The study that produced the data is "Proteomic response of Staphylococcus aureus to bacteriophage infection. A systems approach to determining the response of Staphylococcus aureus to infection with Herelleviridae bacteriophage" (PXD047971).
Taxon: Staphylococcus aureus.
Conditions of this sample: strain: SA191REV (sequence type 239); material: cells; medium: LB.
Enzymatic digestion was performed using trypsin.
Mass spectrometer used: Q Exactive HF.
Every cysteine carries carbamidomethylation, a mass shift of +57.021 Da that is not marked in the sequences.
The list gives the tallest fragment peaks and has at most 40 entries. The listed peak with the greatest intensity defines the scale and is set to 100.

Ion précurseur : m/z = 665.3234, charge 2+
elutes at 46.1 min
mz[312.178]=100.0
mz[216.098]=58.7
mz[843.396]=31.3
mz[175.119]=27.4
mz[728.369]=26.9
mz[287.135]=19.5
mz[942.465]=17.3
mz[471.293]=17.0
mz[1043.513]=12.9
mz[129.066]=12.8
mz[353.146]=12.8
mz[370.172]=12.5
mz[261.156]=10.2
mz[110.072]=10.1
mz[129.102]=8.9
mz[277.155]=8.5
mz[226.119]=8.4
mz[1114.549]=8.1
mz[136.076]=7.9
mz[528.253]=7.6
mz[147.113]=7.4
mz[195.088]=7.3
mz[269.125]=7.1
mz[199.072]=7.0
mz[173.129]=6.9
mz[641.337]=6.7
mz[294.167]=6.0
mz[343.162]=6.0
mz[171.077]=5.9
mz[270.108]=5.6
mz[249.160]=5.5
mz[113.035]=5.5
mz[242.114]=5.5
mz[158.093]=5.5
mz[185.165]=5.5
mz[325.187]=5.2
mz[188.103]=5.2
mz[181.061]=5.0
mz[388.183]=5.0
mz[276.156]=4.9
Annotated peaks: 175.12: y1 +R | 312.18: y2 +H | 528.25: y4 +TD | 641.34: y5 +L | 728.37: y6 +S | 843.40: y7 +D | 942.47: y8 +V | 1043.51: y9 +T | 1114.55: y10 +A | 216.10: b2 +TN | 287.14: b3 +A | 388.18: b4 +T | 158.09: y1-NH3 | 294.17: y2-H2O | 199.07: b2-NH3 | 269.13: b3-H2O | 270.11: b3-NH3 | 370.17: b4-H2O | 188.10: a2 | 110.07: immonium H
Ranking:
  TNATVDSLTDHR [secure]
Formula: C53H88N18O22
Calculated monoisotopic mass: 1328.6321 Da
Matched intensity: 71%
Bonds covered: 9 of 11
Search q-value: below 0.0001
Source protein: 3-phosphoshikimate 1-carboxyvinyltransferase (aroA, P63584)
Position in protein: 379-390